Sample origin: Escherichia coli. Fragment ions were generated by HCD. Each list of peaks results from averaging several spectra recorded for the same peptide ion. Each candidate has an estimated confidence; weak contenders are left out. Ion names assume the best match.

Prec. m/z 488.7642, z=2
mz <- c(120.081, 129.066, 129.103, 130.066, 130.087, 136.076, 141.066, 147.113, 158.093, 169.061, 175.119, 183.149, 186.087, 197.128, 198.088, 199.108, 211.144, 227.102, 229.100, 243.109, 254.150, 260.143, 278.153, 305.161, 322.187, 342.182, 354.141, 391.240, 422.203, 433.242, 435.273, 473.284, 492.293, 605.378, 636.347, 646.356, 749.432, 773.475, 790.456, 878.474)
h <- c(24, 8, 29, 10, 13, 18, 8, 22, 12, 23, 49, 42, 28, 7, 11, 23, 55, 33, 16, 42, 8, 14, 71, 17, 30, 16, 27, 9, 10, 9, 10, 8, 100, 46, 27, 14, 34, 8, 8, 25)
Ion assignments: 120.081 = immonium F, 158.093 = y(1)-NH3, 169.061 = b(2)-H2O, 175.119 = y(1), 243.109 = GGQ internal, 305.161 = y(2)-NH3, 322.187 = y(2), 354.141 = b(4)-H2O, 435.273 = y(3), 492.293 = y(4), 605.378 = y(5), 790.456 = y(7)
Matches:
#1 EGGQLGIFR, 99%
Theoretical neutral mass: 975.5138 Da